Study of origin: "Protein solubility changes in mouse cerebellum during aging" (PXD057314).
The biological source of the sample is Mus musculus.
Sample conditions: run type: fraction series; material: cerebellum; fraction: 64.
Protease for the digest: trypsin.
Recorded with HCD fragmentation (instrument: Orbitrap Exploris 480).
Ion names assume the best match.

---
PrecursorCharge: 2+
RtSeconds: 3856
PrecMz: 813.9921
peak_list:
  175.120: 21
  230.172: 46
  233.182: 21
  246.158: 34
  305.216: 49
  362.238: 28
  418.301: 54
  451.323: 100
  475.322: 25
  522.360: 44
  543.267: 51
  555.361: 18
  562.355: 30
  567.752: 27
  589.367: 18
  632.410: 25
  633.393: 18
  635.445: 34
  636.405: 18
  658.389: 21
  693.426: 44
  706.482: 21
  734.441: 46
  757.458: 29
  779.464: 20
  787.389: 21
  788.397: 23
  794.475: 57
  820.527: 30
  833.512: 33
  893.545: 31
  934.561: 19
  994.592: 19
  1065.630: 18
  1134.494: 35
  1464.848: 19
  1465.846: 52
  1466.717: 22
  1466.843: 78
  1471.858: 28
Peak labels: cleaved tag 305.216, b1 362.238, y1 451.323, b2 475.322, b3 562.355, b4 633.393, y3 636.405, y4 693.426, b5 734.441, y5 794.475, b6 833.512, y6 893.545, b7 934.561, y7 994.592, y8 1065.630
Matches: {"(tmtpro)-GLSATVTGGQK(tmtpro)": 0.99}
Explained intensity: 40%
Bond coverage: 9 of 10
Protein match: Myelin proteolipid protein (Plp1, P60202)
Organism: Mus musculus
Precursor neutral mass: 1625.970 Da
Order taken from the database: G9-Q10